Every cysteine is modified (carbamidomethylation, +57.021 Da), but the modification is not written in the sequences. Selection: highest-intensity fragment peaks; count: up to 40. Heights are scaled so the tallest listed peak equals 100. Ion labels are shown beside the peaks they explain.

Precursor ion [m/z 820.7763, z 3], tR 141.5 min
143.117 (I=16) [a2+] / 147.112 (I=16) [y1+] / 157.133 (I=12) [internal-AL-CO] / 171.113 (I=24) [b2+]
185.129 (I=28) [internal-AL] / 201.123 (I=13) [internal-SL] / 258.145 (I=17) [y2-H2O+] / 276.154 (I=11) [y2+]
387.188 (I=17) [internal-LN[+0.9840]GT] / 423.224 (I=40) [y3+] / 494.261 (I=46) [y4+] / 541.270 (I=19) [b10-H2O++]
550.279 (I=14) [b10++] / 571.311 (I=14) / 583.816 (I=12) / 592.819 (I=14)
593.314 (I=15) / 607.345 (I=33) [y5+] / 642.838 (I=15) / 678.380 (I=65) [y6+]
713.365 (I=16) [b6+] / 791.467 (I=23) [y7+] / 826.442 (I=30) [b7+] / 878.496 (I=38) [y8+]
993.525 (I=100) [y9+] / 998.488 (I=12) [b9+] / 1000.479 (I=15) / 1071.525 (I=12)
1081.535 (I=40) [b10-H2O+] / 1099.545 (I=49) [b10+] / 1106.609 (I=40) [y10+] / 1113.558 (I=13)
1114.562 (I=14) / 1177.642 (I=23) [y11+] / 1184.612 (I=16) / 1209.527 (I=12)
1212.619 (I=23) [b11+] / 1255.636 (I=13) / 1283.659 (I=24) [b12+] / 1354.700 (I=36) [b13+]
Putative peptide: VALYEHLN[+0.9840]GTLAALDSLALAFEK [0.95]
Precursor error: +5.0 ppm
Organism: Bdellovibrio bacteriovorus
Observed mass: 2459.307 Da

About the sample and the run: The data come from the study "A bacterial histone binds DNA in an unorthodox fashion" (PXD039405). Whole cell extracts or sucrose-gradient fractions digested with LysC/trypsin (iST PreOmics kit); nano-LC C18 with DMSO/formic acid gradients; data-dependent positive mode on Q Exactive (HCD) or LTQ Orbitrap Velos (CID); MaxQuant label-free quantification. Sample details: organism: Bdellovibrio bacteriovorus; material: cells; extract: whole cell extract; method: Q Exactive, HCD, 120 min gradient. The proteins were cleaved with trypsin. Ions fragmented via HCD.